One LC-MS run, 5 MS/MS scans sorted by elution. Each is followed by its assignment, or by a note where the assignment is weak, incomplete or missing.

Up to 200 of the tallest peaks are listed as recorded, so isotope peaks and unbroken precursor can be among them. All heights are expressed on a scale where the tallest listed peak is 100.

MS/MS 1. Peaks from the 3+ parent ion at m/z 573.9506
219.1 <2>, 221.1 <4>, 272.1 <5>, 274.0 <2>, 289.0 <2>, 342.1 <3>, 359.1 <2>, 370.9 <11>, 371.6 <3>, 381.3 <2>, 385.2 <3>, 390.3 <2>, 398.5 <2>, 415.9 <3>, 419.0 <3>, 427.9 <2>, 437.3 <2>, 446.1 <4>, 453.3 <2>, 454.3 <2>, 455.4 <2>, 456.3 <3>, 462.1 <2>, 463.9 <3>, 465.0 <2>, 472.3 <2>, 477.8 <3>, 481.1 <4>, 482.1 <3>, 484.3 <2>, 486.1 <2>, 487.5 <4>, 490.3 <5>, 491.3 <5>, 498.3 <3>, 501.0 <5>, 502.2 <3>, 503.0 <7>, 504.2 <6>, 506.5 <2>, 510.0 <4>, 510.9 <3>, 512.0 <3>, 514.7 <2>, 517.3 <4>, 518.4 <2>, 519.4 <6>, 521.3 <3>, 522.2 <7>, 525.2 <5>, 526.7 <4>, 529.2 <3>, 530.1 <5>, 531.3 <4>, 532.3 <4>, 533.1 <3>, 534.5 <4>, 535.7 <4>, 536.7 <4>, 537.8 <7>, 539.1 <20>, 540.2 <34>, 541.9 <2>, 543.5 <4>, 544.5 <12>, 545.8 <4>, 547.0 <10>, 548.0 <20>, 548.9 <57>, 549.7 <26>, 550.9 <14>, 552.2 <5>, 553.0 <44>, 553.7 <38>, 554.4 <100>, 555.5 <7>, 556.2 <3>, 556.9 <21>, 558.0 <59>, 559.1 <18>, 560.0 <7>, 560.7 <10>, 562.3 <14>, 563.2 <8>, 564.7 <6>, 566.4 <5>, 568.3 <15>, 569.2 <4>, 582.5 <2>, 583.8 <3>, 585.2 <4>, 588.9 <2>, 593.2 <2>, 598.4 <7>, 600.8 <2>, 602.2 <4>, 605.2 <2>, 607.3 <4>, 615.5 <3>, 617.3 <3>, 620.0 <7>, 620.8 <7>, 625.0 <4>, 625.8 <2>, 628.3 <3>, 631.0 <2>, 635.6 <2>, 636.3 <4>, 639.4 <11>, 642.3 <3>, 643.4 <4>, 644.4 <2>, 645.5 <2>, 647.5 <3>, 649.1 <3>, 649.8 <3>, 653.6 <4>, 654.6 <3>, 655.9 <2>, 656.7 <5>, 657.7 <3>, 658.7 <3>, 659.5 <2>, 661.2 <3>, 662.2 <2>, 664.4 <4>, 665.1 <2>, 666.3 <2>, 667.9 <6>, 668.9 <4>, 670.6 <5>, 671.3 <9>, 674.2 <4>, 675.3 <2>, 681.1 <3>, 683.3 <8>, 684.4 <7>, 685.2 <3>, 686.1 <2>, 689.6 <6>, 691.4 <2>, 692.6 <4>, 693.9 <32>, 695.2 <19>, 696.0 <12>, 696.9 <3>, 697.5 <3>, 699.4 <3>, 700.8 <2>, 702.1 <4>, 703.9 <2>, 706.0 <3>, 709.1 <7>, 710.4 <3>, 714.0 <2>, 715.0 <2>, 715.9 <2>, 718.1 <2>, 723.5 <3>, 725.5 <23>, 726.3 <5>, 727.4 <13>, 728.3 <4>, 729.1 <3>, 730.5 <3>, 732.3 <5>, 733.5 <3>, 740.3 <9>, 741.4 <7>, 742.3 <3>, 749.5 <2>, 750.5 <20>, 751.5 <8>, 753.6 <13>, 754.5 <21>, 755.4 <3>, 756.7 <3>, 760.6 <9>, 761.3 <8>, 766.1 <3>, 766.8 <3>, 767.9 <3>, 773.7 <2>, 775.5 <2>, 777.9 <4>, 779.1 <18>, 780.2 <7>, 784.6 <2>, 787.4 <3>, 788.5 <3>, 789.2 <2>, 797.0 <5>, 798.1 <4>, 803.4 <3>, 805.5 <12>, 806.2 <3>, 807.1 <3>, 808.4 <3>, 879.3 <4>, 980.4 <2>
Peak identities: 740.3 [y5], 370.9 [y5^2], 693.9 [y10^2], 750.5 [y11^2 +L], 779.1 [y12^2 +G], 221.1 [b2 +YG], 539.1 [b9^2], 568.3 [precursor-H2O^3]
Peptide call: YGLFKEQNPYE(cam)KF - 0.20; alternatively YGLFKEQNPYEK(cam)F - 0.10; alternatively YGLFKE(cam)QNPYEKF - 0.05; alternatively other - 0.65
The site of the modification is ambiguous.

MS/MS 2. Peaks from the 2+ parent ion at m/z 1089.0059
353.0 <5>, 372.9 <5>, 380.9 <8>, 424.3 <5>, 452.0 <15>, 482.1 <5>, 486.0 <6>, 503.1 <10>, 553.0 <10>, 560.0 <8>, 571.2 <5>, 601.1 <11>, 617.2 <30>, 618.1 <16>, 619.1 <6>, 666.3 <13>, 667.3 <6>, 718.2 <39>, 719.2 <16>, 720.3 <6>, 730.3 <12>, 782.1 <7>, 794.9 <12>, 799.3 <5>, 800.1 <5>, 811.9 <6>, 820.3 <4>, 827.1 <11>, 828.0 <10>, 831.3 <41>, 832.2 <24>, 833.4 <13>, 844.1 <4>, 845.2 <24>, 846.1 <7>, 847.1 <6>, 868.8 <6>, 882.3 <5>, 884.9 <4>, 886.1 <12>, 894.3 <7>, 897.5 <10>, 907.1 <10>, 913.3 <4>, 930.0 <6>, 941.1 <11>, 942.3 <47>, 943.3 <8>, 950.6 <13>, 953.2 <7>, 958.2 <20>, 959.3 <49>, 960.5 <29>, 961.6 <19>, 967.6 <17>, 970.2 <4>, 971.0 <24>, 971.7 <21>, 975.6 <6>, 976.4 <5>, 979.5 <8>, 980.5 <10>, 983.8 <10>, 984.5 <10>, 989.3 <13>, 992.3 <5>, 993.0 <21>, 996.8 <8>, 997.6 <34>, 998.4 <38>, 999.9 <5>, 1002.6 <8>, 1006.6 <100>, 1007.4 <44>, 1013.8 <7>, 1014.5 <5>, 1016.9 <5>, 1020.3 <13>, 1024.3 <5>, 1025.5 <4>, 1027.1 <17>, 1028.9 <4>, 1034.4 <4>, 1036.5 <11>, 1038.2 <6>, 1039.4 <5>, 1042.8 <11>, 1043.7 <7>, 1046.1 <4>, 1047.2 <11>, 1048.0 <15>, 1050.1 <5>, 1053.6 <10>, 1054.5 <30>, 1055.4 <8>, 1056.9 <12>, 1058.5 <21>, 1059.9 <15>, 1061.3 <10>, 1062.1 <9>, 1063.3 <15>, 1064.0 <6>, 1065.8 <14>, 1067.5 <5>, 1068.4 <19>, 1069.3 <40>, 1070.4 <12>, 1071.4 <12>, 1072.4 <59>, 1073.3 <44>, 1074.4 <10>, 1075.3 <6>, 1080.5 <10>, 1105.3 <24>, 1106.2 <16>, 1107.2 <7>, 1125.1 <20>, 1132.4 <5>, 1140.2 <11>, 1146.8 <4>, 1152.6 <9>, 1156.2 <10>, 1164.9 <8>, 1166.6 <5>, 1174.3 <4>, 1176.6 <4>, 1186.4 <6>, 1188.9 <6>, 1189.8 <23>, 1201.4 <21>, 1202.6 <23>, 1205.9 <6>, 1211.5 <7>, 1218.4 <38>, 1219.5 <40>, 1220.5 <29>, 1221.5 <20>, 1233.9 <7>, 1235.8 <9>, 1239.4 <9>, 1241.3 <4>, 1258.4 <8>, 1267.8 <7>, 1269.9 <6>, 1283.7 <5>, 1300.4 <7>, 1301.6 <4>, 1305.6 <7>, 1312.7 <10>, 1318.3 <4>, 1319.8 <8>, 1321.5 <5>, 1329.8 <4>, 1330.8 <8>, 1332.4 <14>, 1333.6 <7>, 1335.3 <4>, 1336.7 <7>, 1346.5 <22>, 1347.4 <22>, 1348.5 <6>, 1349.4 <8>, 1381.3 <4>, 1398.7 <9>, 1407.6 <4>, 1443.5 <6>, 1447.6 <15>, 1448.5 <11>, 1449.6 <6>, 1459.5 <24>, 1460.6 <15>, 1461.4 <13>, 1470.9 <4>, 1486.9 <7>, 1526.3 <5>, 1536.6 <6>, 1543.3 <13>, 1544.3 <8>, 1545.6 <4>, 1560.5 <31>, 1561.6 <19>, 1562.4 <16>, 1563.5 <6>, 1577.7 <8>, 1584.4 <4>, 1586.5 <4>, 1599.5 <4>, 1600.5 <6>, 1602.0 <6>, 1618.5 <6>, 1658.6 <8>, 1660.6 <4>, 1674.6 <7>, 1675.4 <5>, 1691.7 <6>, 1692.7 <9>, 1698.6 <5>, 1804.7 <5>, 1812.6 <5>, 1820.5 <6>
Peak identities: 503.1 [y4], 617.2 [y6 +GG], 718.2 [y7 +T], 831.3 [y8 +L], 959.3 [y9 +Q], 1072.4 [y10 +L], 1219.5 [y11 +F], 1332.4 [y12 +L], 1447.6 [y13 +D], 1691.7 [y15 +DE], 1804.7 [y16 +L], 967.6 [y17^2 +E], 486.0 [b4], 601.1 [b5 +D], 730.3 [b6 +E], 845.2 [b7 +D], 958.2 [b8 +L], 1105.3 [b9 +F], 1218.4 [b10 +L], 1346.5 [b11 +Q], 1459.5 [b12 +L], 1006.6 [b18^2], 827.1 [b7-H2O], 1600.5 [b14-NH3], 719.2 [y7 isotope], 832.2 [y8 isotope], 846.1 [b7 isotope], 960.5 [y9 isotope], 1073.3 [y10 isotope], 1106.2 [b9 isotope], 1220.5 [y11 isotope], 1333.6 [y12 isotope], 1347.4 [b11 isotope], 1448.5 [y13 isotope], 1460.6 [b12 isotope]
Peptide call: (cam)-GEELDEDLFLQLTGGHEAF - 0.65; alternatively GE(cam)ELDEDLFLQLTGGHEAF - 0.05; alternatively other - 0.30
The site of the modification is ambiguous.

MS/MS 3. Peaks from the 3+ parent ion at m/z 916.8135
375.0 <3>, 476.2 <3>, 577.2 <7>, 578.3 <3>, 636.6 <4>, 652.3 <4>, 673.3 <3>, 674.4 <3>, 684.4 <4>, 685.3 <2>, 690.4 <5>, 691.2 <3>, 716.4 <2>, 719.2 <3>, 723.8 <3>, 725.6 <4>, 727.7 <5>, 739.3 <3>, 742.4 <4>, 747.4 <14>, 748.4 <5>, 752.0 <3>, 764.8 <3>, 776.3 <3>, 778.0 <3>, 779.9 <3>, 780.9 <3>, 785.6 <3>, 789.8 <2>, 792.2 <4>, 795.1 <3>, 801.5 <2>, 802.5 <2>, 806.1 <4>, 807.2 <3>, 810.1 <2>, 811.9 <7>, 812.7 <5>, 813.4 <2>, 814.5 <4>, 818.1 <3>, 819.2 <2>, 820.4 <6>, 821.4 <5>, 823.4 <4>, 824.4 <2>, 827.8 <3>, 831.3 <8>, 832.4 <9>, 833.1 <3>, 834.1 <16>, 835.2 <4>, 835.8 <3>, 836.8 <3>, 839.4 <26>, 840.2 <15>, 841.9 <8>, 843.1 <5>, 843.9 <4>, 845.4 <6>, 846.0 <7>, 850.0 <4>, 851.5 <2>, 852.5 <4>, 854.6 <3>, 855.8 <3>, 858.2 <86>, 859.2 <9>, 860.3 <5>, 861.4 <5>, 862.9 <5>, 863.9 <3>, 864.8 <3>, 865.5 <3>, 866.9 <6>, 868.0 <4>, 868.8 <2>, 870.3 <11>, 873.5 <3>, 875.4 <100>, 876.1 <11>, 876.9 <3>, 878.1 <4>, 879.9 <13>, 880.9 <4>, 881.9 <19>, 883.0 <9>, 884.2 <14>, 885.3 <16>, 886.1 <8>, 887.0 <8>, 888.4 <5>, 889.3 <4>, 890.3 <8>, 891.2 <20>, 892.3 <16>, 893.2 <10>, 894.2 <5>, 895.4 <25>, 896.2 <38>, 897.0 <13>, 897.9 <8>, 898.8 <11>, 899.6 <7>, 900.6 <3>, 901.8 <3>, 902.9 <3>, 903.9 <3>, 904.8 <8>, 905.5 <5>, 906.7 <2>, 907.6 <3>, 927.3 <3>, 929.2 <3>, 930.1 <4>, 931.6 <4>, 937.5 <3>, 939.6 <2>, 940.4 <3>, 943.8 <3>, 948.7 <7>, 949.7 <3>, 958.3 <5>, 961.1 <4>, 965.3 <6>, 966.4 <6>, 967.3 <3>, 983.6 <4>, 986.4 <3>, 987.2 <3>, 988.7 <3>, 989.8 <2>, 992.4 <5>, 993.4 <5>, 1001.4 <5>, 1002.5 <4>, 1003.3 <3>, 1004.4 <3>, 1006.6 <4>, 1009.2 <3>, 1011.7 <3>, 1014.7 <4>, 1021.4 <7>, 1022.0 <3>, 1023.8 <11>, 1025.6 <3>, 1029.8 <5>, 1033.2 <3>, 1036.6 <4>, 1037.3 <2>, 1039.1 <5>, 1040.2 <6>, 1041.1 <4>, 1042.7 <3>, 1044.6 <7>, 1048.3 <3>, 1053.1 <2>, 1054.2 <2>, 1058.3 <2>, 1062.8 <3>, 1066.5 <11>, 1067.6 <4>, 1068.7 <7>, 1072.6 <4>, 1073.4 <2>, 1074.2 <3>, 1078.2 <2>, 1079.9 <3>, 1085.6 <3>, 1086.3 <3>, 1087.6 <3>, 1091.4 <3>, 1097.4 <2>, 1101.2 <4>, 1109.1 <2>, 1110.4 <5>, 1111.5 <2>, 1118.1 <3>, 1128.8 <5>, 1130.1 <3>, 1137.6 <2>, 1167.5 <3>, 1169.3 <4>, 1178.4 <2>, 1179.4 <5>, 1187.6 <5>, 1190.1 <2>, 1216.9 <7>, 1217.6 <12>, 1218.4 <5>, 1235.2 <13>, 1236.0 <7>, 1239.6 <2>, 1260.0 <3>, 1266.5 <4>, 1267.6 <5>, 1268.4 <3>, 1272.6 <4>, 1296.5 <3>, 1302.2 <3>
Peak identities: 476.2 [y4], 577.2 [y5 +T], 747.4 [y7 +GI], 1066.5 [y10 +TMS], 578.3 [y5 isotope], 748.4 [y7 isotope], 1067.6 [y10 isotope]
Peptide call: LTTPTYGDLNH(cam)LVSLTMSGITTSLR - 0.35; alternatively other - 0.65

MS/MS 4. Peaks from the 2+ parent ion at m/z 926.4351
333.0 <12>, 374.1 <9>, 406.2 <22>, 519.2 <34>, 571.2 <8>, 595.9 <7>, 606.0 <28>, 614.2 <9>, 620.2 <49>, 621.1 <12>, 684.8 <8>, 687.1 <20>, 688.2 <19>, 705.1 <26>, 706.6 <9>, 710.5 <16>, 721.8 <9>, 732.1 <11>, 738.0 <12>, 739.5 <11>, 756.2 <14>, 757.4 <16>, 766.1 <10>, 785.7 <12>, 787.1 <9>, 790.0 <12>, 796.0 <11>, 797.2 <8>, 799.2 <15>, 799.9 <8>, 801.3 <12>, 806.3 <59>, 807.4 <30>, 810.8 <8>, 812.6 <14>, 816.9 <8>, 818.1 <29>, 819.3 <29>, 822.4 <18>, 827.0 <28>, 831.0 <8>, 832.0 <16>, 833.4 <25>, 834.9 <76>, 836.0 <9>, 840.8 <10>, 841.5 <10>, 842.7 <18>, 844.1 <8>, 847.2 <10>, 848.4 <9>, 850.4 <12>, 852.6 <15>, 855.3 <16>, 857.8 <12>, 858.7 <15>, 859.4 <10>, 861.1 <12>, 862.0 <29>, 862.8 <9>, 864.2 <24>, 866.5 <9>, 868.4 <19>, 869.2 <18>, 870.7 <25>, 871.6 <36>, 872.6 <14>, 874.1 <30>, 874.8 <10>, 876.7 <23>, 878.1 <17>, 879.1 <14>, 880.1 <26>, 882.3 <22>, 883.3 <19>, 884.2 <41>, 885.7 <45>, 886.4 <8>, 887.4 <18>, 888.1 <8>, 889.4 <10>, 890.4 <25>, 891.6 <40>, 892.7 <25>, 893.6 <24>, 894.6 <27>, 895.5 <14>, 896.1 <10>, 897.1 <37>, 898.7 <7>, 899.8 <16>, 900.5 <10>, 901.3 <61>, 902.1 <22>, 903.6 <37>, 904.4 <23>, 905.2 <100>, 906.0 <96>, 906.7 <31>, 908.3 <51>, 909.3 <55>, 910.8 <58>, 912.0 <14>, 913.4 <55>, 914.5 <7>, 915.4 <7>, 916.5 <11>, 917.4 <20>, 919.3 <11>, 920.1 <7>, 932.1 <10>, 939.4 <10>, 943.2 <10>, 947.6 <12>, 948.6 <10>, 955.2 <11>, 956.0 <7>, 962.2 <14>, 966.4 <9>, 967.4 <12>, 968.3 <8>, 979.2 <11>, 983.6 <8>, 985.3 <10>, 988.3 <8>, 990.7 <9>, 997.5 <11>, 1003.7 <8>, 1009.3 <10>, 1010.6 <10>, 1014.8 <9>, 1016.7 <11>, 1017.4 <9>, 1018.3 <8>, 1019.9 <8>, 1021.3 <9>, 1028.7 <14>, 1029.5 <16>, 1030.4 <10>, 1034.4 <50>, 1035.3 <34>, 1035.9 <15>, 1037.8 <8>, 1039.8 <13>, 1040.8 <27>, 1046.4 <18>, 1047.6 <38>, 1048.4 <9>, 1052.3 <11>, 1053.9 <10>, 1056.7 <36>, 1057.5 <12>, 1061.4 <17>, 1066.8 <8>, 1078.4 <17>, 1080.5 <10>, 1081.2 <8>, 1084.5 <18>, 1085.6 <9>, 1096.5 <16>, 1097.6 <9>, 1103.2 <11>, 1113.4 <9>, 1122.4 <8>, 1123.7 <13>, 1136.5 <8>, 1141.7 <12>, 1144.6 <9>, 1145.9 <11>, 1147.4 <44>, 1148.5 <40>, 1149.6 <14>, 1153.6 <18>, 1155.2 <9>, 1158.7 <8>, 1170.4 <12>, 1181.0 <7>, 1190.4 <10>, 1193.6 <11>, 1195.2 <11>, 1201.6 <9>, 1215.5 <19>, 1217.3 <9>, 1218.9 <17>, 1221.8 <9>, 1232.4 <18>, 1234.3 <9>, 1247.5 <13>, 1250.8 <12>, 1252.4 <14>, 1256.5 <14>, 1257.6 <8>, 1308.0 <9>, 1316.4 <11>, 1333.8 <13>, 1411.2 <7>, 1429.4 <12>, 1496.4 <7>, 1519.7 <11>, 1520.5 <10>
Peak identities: 406.2 [y3 +MQK], 519.2 [y4 +L], 620.2 [y5 +T], 806.3 [y6 +W], 919.3 [y7 +L], 1034.4 [y8 +D], 1147.4 [y9 +L], 1519.7 [y12 +TD(cam)V], 333.0 [b3 +DC(cam)G], 606.0 [b5 +TD(cam)], 705.1 [b6 +V], 818.1 [b7 +L], 1046.4 [b9 +DL], 1232.4 [b10 +W], 915.4 [b8-H2O], 917.4 [precursor-H2O^2], 621.1 [y5 isotope], 807.4 [y6 isotope], 920.1 [y7 isotope], 1035.3 [y8 isotope], 1148.5 [y9 isotope]
Peptide call: DC(cam)GTD(cam)VLDLWTLMQK - 0.30; alternatively (cam)-DC(cam)GTDVLDLWTLMQK - 0.10; alternatively D(cam)C(cam)GTDVLDLWTLMQK - 0.10; alternatively other - 0.50
The site of the modification is ambiguous.

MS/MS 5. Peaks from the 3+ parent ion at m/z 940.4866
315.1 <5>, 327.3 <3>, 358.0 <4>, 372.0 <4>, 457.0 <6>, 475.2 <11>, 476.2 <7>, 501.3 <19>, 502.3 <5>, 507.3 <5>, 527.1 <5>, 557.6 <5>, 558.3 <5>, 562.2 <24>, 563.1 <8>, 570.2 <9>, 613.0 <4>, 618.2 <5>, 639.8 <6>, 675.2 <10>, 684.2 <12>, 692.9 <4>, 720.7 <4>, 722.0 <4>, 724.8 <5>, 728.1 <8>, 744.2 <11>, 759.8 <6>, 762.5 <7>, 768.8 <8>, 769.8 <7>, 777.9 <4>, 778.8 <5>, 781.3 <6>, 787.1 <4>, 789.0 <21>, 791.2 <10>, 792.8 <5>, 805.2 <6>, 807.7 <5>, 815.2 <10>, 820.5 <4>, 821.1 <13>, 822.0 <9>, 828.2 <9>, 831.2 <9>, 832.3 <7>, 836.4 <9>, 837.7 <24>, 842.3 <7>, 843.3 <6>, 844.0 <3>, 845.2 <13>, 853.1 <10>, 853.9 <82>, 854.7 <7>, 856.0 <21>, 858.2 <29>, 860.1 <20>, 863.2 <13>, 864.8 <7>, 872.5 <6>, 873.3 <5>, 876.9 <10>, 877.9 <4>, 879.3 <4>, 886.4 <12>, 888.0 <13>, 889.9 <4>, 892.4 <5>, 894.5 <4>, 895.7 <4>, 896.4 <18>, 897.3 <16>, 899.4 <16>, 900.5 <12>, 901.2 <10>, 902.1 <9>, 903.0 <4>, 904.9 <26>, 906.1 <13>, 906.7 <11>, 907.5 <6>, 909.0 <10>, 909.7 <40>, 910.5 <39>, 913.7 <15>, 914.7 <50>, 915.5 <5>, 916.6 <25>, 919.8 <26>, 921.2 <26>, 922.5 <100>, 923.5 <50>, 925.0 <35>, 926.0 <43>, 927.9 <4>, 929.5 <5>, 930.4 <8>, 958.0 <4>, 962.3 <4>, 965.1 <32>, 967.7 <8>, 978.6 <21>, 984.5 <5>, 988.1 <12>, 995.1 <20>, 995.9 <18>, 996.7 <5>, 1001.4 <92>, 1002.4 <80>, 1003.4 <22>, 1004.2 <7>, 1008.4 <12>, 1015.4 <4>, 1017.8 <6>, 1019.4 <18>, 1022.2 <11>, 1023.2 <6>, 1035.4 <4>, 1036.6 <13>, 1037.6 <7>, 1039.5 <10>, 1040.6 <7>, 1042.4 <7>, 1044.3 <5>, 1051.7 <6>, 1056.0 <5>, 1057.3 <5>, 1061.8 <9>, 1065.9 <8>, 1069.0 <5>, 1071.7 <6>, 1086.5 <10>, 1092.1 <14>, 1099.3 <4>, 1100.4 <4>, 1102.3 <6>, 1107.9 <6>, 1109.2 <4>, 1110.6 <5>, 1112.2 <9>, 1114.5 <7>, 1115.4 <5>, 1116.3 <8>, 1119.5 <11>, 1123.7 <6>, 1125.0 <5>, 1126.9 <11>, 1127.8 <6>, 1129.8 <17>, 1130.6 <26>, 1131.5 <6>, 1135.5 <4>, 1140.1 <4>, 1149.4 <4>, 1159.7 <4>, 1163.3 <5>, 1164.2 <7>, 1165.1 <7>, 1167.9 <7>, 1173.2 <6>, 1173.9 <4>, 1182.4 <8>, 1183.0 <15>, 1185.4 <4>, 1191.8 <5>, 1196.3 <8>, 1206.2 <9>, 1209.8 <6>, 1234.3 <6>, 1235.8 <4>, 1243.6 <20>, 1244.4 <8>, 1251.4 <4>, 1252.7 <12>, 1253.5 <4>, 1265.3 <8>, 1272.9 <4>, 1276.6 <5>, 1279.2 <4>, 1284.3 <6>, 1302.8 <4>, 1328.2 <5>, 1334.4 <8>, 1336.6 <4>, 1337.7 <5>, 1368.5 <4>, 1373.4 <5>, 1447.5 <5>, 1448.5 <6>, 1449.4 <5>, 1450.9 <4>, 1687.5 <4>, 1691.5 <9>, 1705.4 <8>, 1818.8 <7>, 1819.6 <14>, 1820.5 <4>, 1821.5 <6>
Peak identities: 475.2 [y4], 562.2 [y5 +S], 675.2 [y6 +I], 1001.4 [y9 +PTQ], 501.3 [y9^2], 1114.5 [y10 +L], 1243.6 [y11 +E], 995.1 [y17^2], 1182.4 [y20^2 +LNF], 358.0 [b3 +N(deam)LE], 570.2 [b5 +VL], 684.2 [b6 +N], 831.2 [b7 +F], 978.6 [b8 +F], 1334.4 [b11 +NNQ], 1447.5 [b12 +I], 789.0 [b13^2 +E], 853.9 [b14^2 +E], 1818.8 [b15 +L], 909.7 [b15^2], 1129.8 [b19^2], 886.4 [y8-H2O], 563.1 [y5 isotope], 1115.4 [y10 isotope], 1244.4 [y11 isotope]
Peptide call: N(deam)LEVLNFFNNQIEELPTQISSLQK - 0.70; alternatively NLEVLN(deam)FFNNQIEELPTQISSLQK - 0.20
The site of the modification is ambiguous.

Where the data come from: Protease used: trypsin. Which fragmentation method? CID. Fragment masses are of low resolution, good to about 0.5 m/z.